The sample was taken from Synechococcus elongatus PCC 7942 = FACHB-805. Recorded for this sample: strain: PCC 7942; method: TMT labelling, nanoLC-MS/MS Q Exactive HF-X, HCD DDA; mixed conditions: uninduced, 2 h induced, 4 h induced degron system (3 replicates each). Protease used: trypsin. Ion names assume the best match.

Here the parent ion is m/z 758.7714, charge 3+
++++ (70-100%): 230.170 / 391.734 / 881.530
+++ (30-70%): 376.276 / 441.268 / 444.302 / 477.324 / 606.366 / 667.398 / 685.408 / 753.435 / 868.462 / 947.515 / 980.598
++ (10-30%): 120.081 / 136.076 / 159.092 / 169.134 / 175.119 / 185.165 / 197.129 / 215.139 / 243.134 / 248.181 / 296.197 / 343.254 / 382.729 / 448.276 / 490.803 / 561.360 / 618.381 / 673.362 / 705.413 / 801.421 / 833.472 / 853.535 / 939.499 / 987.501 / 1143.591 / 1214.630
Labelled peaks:
imm F 120.081
internal-PV-CO 169.134
internal-PV 197.129
internal-IE-CO 215.139
cleaved tag 230.170
internal-IE 243.134
internal-PVV 296.197
b1 343.254
y1 376.276
internal-VVIE 441.268
b2 444.302
y2 477.324
y3 606.366
b5-H2O 667.398
b5 685.408
y4 753.435
a7 853.535
y5 868.462
b7 881.530
y6 939.499
b8 980.598
Best hit: (tmt)-ITPGSPVVIELADFETK(tmt)
How sure: firm, 99%
Mods: a TMT 6/10/11-plex tag on the N-terminus and a TMT 6/10/11-plex tag on K17
Precursor error: -0.0 ppm
Explained intensity: 65%
Bond coverage: 11 of 16
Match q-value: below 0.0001
Observed mass: 2273.292 Da
Order taken from the database: P3-S5, P6-V7, I9-L11